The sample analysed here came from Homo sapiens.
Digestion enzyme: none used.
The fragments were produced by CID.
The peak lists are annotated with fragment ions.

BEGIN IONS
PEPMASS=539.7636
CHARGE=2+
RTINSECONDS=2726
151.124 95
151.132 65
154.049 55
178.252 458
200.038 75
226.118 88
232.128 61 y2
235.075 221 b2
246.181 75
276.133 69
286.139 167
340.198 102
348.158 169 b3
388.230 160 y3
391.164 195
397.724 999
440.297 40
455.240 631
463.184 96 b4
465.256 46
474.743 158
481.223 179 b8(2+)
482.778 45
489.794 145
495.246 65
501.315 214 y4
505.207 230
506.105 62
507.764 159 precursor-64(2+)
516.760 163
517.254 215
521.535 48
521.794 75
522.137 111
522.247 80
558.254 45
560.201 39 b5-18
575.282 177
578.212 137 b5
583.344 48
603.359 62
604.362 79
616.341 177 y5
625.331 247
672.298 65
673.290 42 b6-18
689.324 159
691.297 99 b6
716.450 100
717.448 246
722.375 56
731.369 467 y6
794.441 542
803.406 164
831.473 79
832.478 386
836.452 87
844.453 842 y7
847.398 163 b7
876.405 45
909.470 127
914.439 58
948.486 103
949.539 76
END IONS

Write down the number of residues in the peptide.
Length: 9 residues.

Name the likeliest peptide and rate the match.
SM(ox)LDDLRNV (prob. 99%)
Another precursor seems to contribute: RLAVYIDKV, charge 2, m/z 538.83; its peaks: y2 246.18, b4 440.30, b5 603.36, b6 716.45, b7 831.47